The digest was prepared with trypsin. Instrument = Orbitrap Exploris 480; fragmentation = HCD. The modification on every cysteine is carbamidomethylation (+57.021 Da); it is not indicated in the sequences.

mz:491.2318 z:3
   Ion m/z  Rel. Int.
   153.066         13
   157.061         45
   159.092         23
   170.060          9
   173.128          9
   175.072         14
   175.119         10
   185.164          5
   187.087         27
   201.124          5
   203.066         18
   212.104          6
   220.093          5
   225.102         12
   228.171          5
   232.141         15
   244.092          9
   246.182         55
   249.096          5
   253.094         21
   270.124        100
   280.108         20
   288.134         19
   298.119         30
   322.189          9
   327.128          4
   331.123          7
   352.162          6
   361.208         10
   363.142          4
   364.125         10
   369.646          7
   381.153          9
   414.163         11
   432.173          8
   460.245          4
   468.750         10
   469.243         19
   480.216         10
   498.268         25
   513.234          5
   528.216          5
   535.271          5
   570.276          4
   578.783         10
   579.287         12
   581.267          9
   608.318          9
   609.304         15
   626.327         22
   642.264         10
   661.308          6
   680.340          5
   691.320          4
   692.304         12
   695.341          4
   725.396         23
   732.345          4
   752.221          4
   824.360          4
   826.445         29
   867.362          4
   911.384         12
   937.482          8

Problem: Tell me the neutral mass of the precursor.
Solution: Mass (neutral) 1470.674 Da, computed as (m/z − 1.00728) × 3.

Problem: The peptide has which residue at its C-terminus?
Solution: Lysine, symbol K.

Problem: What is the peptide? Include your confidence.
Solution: EWSDQTVQHDVK
Reliability: very high, 99%

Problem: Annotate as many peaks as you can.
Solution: 246.182 = y2, 298.119 = b2-H2O, 826.445 = y7, 498.268 = y4, 159.092 = W immonium, 725.396 = y6, 626.327 = y5, 469.243 = y8-NH3++, 288.134 = a2, 609.304 = y5-NH3, 579.287 = y10++ isotope, 578.783 = y10++, 361.208 = y3, 468.750 = y8-H2O++, 381.153 = int QHD, 608.318 = y5-H2O, 432.173 = int SDQT, 937.482 = y8-NH3, 331.123 = int SDQ, 352.162 = int HDV, 535.271 = y9++, 228.171 = y2-H2O, 570.276 = y10-NH3++

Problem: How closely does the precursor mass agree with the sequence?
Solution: Calc. m/z 491.2319, error -0.2 ppm.

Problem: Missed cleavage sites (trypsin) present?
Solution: No missed sites.